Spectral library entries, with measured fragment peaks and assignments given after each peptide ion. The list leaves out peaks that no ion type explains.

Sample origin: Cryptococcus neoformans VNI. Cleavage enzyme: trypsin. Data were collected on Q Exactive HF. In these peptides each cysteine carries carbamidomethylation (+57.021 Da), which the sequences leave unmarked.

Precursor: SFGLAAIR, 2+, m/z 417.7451
60.045 [28] a1,
86.097 [110] L/I immonium,
120.081 [136] F immonium,
143.118 [71] int. GL-CO,
171.113 [35] int. GL,
175.119 [48] y1,
205.097 [14] int. FG,
207.113 [999] a2,
235.107 [191] b2,
271.176 [12] y2-NH3,
288.203 [21] y2,
292.129 [155] b3,
313.187 [12] int. GLAA,
359.239 [68] y3,
374.229 [11] y7^2,
408.740 [10] precursor-H2O^2,
430.277 [241] y4,
543.361 [64] y5,
600.382 [643] y6
Conf.: near certain, 99%

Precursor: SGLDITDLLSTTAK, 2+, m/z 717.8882
74.061 [28] T immonium,
84.081 [17] K-NH3 immonium,
86.097 [999] L/I immonium,
129.102 [80] y1-H2O,
130.086 [33] y1-NH3,
143.118 [25] int. GL-CO,
145.061 [44] b2,
147.113 [68] y1,
171.113 [24] int. GL,
199.180 [176] int. LL-CO,
200.139 [21] y2-H2O,
201.124 [96] y2-NH3,
215.139 [22] int. IT,
218.150 [37] y2,
227.175 [131] int. LL,
229.118 [91] int. LD,
258.144 [161] b3,
286.139 [28] int. GLD,
319.196 [39] y3,
330.165 [22] int. DIT,
355.161 [74] b4-H2O,
373.171 [482] b4,
420.245 [42] y4,
458.260 [175] a5,
468.245 [26] b5-H2O,
486.255 [128] b5,
507.277 [133] y5,
569.293 [18] b6-H2O,
587.302 [30] b6,
620.361 [117] y6,
708.880 [18] precursor-H2O^2,
733.445 [37] y7,
815.415 [18] b8,
848.469 [44] y8,
949.519 [80] y9
Conf.: near certain, 99%

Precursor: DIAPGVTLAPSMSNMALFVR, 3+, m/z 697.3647
70.066 [368] P immonium,
72.081 [530] V immonium,
86.097 [999] L/I immonium,
87.056 [104] N immonium,
104.053 [403] M immonium,
120.081 [132] F immonium,
129.102 [68] int. GV-CO,
155.081 [50] int. PG,
157.097 [53] int. GV,
175.118 [205] y1,
187.144 [89] int. TL-CO,
201.123 [738] a2,
215.138 [75] int. TL,
229.118 [836] b2,
247.142 [49] int. FV,
254.148 [93] int. PGV,
300.154 [268] b3,
355.197 [128] int. PGVT,
397.208 [56] b4,
421.254 [189] y3,
534.339 [197] y4,
539.317 [289] int. PGVTLA,
553.299 [73] b6,
605.376 [300] y5,
626.809 [112] y11^2,
627.311 [117] y11^2 M+1,
736.414 [81] y6
Conf.: near certain, 99%

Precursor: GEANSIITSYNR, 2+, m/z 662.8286
86.097 [894] L/I immonium,
136.076 [77] Y immonium,
159.077 [209] a2,
175.119 [314] y1,
186.087 [217] int. AN,
187.071 [886] b2,
187.144 [255] int. IT-CO,
201.123 [105] int. SI,
202.082 [104] int. NS,
215.139 [116] int. IT,
258.108 [381] b3,
273.118 [118] int. ANS,
289.161 [178] y2,
315.165 [173] int. NSI,
352.150 [80] int. TSY,
368.193 [112] y6-H2O^2,
372.150 [312] b4,
386.204 [118] int. ANSI,
441.172 [101] b5-H2O,
442.154 [85] b5-NH3,
452.222 [327] y3,
459.182 [168] b5,
539.254 [423] y4,
554.255 [186] b6-H2O,
640.304 [910] y5,
753.389 [999] y6,
866.472 [139] y7
Conf.: near certain, 99%

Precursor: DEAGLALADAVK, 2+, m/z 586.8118
72.081 [548] V immonium,
84.045 [45] E-H2O immonium,
84.081 [84] K-NH3 immonium,
86.097 [999] L/I immonium,
88.040 [29] a1,
102.055 [63] E immonium,
129.102 [144] y1-H2O,
130.086 [59] y1-NH3,
143.118 [89] int. GL-CO,
147.113 [205] y1,
157.133 [84] int. LA-CO,
171.112 [59] int. GL,
185.128 [103] int. LA,
201.087 [40] int. EA,
217.081 [300] a2,
242.149 [54] int. AGL,
245.076 [546] b2,
316.113 [135] b3,
317.217 [40] y3,
373.135 [203] b4,
432.244 [29] y4,
458.224 [39] a5,
485.267 [29] y5-H2O,
486.217 [31] b5,
503.281 [79] y5,
557.253 [34] b6,
616.366 [117] y6,
687.403 [200] y7,
857.505 [58] y9,
928.543 [32] y10
Conf.: near certain, 99%